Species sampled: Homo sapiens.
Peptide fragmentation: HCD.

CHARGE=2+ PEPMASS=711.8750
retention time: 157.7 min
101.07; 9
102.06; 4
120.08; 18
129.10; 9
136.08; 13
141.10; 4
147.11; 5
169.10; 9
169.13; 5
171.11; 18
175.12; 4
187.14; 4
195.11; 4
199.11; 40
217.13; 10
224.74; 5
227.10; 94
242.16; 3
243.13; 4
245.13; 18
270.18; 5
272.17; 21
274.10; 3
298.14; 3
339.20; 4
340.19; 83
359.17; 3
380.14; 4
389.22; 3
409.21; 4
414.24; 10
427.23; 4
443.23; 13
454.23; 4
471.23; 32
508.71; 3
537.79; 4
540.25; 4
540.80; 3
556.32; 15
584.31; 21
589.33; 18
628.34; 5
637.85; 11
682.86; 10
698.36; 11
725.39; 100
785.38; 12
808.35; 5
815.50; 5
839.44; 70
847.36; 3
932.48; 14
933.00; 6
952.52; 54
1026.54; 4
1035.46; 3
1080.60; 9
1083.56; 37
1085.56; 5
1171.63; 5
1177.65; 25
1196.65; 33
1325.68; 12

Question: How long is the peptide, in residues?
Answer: The peptide has 12 residues.

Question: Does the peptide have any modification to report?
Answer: No, none.

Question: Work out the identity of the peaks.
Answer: y1 +R (175.12), y2 +P (272.17), y5 +ENL (628.34), y6 +P (725.39), y7 +N (839.44), y8 +L (952.52), y9 +M (1083.56), y10 +L (1196.65), y11 +E (1325.68), b2 +PE (227.10), b3 +L (340.19), b4 +M (471.23), b5 +L (584.31), b6 +N (698.36), a2 (199.11), a4 (443.23), a5 (556.32), internal EL (243.13), internal MLN (359.17), internal LNPE (454.23), immonium E (102.06)

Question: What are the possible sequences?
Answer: PELMLNPENLPR
ID confidence: 0.99